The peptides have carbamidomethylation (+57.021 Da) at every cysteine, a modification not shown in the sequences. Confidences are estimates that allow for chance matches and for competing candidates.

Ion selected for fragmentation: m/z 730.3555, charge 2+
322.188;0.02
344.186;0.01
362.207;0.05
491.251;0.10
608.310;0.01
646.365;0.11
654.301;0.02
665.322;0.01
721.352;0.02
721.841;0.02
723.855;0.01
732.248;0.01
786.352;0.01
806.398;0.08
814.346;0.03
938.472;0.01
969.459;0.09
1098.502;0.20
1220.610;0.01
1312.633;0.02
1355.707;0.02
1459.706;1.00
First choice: FK[hydroxyisobutyryl]EYCPQVFR (strong)
Modified residues: hydroxyisobutyrylation on K2 | Chemical formula: C68H98N16O18S | Calculated monoisotopic mass: 1458.6966 Da | Matched intensity: 94% | Backbone bonds with an ion: 6 of 9 | Protein match: Phosphatidylinositol 5-phosphate 4-kinase type-2 gamma (Pip4k2c, Q91XU3) | Protein's organism: Mus musculus | Precursor neutral mass: 1458.696 Da | Residues the ladder does not order: P6-V8, F9-R10
Fragment annotation:
- 322.188: y2 +FR
- 646.365: y5 +PQV
- 806.398: y6 +C
- 969.459: y7 +Y
- 1098.502: y8 +E
- 1312.633: y9 +K[hydroxyisobutyryl]
- 362.207: b2 +FK[hydroxyisobutyryl]
- 491.251: b3 +E
- 814.346: b5 +YC
- 786.352: a5
- 721.352: p-H2O 2+
- 721.841: p-NH3 2+
- 1459.706: p

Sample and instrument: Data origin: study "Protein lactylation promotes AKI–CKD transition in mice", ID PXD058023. This sample is of Mus musculus origin. Cleaved with trypsin. Source instrument: timsTOF Pro. Fragment peaks have been charge-reduced to 1+ wherever their charge could be determined.